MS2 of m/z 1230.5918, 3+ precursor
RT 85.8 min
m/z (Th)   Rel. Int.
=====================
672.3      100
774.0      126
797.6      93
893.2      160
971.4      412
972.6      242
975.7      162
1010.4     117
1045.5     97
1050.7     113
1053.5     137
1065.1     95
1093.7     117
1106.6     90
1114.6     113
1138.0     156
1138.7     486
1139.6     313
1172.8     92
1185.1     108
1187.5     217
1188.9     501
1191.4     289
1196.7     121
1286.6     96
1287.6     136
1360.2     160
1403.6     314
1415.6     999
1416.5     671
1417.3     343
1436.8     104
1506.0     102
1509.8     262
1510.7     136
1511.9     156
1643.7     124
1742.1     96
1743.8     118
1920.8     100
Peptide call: [+43.0058]-EVAVEEKEEEAEPSAAPAEAAPVEAAAPAAEVVEEK - 15% or EVAVEEK[+43.0058]EEEAEPSAAPAEAAPVEAAAPAAEVVEEK - 15% or other - 70%
Positional isomers that this scan does not fully resolve.
Measured neutral mass: 3688.754 Da
Ion assignments (top candidate): [(672.3, "a6+"), (971.4, "y9+"), (1010.4, "y21++"), (1138.0, "y24++"), (1187.5, "a10+"), (1188.9, "b23++"), (1286.6, "b11+"), (1360.2, "b27++"), (1415.6, "b12+"), (1416.5, "b12+ 13C"), (1509.8, "y15+"), (1510.7, "y15+ 13C"), (1643.7, "b33++")]

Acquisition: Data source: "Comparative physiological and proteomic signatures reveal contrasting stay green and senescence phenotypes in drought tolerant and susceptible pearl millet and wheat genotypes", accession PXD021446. Species listed for the study: Triticum aestivum and [Pennisetum] glaucum subsp. monodii. Conditions of this sample: extract: total protein, SDS-PAGE pre-fractionated, in-gel tryptic digest. Proteolysis was carried out with trypsin. Acquired on LTQ Orbitrap Elite with CID. Low-resolution MS/MS; allow 0.5 m/z on fragment masses.